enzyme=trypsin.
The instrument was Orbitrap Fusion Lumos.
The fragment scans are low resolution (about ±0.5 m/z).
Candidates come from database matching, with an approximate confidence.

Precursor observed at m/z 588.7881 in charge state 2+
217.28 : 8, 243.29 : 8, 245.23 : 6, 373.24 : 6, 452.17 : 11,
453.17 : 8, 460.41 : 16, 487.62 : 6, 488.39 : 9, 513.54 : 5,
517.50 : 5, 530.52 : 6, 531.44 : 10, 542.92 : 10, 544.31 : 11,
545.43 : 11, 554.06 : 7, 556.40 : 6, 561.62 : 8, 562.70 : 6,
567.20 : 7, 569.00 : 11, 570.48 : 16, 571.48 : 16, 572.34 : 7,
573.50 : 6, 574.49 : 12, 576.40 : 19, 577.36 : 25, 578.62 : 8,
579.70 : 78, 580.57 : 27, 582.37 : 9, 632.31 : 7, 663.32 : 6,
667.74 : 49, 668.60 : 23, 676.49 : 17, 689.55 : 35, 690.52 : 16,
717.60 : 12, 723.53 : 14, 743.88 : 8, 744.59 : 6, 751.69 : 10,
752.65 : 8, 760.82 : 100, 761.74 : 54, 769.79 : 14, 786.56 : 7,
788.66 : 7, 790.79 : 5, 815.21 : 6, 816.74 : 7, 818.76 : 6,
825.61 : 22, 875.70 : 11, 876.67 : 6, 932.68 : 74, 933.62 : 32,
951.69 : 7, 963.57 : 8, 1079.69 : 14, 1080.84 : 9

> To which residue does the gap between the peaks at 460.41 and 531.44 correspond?
Subtraction gives 71.03, which matches the residue mass of alanine (A) (71.04).

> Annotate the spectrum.
a2 = 217.28; b2 = 245.23; y3 = 373.24; y4 = 460.41; b4 = 488.39; y5-18 = 513.54; a5 = 517.50; y5 = 531.44; prec-18^2+ = 579.70; y7 = 689.55; y7 iso1 = 690.52; b7 = 717.60; b8-18 = 786.56; y8 = 875.70; y8 iso1 = 876.67; y9 = 932.68; y9 iso1 = 933.62; y10 = 1079.69; y10 iso1 = 1080.84

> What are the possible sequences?
  PFGWGTASPEK (near certain)

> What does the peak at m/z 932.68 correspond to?
The peak at m/z 932.68 is y9: the last 9 residues (GWGTASPEK), charge 1+.

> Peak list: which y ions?
y3, y4, y5, y7, y8, y9 and y10.